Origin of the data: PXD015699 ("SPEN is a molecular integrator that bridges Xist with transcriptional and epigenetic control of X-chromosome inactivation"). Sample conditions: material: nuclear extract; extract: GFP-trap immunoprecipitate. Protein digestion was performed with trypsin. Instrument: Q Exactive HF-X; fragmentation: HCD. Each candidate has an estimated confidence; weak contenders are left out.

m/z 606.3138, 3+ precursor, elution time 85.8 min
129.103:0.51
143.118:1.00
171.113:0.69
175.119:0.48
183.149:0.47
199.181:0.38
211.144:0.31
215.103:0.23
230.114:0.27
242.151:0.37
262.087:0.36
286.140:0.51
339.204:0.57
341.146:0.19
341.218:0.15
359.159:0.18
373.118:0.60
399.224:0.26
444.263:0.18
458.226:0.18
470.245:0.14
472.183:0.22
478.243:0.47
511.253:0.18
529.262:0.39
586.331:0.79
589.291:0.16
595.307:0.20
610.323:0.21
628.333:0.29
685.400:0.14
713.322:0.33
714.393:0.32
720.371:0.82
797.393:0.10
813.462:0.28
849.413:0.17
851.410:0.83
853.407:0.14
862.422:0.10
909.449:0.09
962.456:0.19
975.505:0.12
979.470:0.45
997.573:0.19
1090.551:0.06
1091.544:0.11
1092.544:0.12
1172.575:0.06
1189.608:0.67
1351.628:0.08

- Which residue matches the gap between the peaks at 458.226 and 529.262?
  Difference 71.036, in line with alanine (A) (residue mass 71.037).

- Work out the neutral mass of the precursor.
  Evaluating 3 × (m/z − 1.00728) gives 1815.920 Da.

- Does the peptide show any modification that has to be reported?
  None.

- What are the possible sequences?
  1) AVETGAVPLQMLETAMR, confident, 99%

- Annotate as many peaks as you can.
  143.118 a(2), 851.410 y(7), 720.371 y(6), 171.113 b(2), 1189.608 y(10), 339.204 internal PLQ, 175.119 y(1), 183.149 internal PL-CO, 478.243 y(4), 979.470 y(8), 529.262 b(6), 242.151 internal LQ, 211.144 internal PL, 628.333 b(7), 230.114 internal TGA, 610.323 b(7)-H2O, 595.307 y(10)++, 511.253 b(6)-H2O, 458.226 b(5), 359.159 internal ETGA, 470.245 internal PLQM, 1092.544 y(9), 1172.575 y(10)-NH3

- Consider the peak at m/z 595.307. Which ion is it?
  The peak at m/z 595.307 is assigned to y(10)++, which represents the last 10 residues (PLQMLETAMR), charge 2+.

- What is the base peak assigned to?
  m/z 143.118, ion a(2), the first 2 residues (AV), charge 1+, minus CO.